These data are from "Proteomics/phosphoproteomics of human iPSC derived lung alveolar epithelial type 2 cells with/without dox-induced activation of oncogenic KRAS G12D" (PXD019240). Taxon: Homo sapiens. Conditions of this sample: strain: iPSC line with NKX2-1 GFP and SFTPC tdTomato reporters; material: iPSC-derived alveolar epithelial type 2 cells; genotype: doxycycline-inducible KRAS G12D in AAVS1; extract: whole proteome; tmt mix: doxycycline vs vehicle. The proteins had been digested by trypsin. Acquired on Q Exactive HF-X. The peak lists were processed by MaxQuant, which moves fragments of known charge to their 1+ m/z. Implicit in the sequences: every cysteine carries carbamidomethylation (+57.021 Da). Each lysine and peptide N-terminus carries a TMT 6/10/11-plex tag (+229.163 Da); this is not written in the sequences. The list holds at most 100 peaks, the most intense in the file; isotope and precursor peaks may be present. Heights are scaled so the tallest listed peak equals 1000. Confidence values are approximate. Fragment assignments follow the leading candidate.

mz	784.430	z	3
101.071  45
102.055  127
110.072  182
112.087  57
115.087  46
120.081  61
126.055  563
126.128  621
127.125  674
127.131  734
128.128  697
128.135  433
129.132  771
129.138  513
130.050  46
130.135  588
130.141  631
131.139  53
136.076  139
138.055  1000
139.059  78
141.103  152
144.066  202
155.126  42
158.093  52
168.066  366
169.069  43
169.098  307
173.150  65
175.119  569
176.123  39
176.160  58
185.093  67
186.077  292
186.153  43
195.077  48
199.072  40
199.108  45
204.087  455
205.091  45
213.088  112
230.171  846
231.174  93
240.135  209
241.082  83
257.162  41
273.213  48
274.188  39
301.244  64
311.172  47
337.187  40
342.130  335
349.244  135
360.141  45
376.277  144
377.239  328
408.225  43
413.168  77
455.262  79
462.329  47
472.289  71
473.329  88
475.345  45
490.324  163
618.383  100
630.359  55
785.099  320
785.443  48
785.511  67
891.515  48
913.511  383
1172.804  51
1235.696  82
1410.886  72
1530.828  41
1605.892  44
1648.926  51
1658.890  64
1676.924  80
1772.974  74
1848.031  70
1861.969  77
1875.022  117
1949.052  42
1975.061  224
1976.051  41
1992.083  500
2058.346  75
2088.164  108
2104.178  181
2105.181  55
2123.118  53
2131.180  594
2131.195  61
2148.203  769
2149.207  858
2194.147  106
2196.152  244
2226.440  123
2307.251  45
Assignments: imm. Q (101.071) | imm. R-NH3 (112.087) | imm. F (120.081) | reporter (126.128) | reporter (127.125) | reporter (127.131) | reporter (128.128) | reporter (128.135) | reporter (129.132) | reporter (129.138) | reporter (130.135) | reporter (130.141) | reporter (131.139) | HexNAc fragment oxonium (138.055) | HexNAc fragment oxonium 13C (139.059) | int(AP-CO) (141.103) | HexNAc fragment oxonium (144.066) | y(1)-NH3 (158.093) | HexNAc-2H2O oxonium (168.066) | HexNAc-2H2O oxonium 13C (169.069) | int(AP) (169.098) | y(1) (175.119) | y(1) 13C (176.123) | int(PS) (185.093) | HexNAc-H2O oxonium (186.077) | int(PT) (199.108) | HexNAc oxonium (204.087) | HexNAc oxonium 13C (205.091) | cleaved tag (230.171) | cleaved tag 13C (231.174) | y(2)-NH3 (257.162) | y(2) (274.188) | a(1) (349.244) | b(1) (377.239) | y(4)-NH3 (455.262) | a(2) (462.329) | y(4) (472.289) | b(2) (490.324) | b(3) (618.383) | y(6) (630.359) | b(6) (891.515) | y(9) (913.511) | b(9) (1235.696) | y(15) (1530.828) | b(13) (1605.892) | a(14) (1648.926) | y(16) (1658.890) | b(14) (1676.924) | b(16) (1875.022) | Y0 (2148.203) | Y0 13C (2149.207)
Rank 1: FIQTTASTRPSVSAPTVR with O-linked sugar of composition HexNAc1 (+203.079 Da); the site is not settled (prob. 90%)
Precursor neutral mass: 2350.268 Da